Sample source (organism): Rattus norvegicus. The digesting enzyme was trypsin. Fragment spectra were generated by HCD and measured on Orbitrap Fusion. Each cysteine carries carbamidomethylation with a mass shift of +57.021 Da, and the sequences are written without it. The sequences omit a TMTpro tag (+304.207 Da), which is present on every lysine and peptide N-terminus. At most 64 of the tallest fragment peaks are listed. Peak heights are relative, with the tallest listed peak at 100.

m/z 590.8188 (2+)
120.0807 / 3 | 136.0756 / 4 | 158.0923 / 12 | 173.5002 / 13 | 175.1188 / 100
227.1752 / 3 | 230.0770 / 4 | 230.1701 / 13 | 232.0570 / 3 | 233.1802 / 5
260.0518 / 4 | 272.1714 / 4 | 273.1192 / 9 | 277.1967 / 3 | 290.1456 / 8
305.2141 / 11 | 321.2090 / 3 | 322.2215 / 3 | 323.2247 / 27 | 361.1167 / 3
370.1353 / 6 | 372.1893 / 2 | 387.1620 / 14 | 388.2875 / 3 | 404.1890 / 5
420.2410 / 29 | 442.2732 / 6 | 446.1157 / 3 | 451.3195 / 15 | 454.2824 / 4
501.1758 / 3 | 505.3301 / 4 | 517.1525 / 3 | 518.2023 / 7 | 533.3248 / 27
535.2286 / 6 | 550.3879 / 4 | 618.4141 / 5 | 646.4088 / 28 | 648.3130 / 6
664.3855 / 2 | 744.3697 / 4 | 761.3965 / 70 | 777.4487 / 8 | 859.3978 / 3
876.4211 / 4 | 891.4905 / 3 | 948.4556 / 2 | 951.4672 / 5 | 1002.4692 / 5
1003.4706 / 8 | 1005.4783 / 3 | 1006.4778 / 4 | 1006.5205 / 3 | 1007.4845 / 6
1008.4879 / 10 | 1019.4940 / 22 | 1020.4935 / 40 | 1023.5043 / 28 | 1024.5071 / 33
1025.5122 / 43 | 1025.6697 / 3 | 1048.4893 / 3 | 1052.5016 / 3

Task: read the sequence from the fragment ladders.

Precursor record: m/z 590.8188 | charge 2+ | neutral mass 1179.623 Da.

y ladder as read from the C-terminus, with water plus a proton (19.018) as the base:
y1 175.1188: +156.1010 = R
y2 290.1456: +115.0268 = D
y3 404.1890: +114.0434 = N
y4 535.2286: +131.0396 = M
y5 648.3130: +113.0844 = L/I
y6 761.3965: +113.0835 = L/I
From the last y ion to the intact peptide (MH+): 419.23 = D with the terminal +304.21

b ladder, read from the N-terminal end, beginning with a proton (1.007):
b1 420.2410: +419.2337 = D with the terminal +304.21
b2 533.3248: +113.0838 = L/I
b3 646.4088: +113.0840 = L/I
b4 777.4487: +131.0399 = M
b5 891.4905: +114.0418 = N
b6 1006.5205: +115.0300 = D
Beyond the last b ion, up to the whole peptide (MH+, less water): 156.10 = R

matched_peptide = DLLMNDR; calculated_mass = 1179.624 Da. Note that the steps do not separate L from I.

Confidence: 0.99
Marked peaks: 158.0923: y1-NH3+, 175.1188: y1+, 227.1752: int LL, 230.0770: int ND, 273.1192: y2-NH3+, 290.1456: y2+, 305.2141: tag ion, 361.1167: int MND, 387.1620: y3-NH3+, 404.1890: y3+, 420.2410: b1+, 505.3301: a2+, 518.2023: y4-NH3+, 533.3248: b2+, 535.2286: y4+, 618.4141: a3+, 646.4088: b3+, 648.3130: y5+, 744.3697: y6-NH3+, 761.3965: y6+, 777.4487: b4+, 891.4905: b5+, 1006.5205: b6+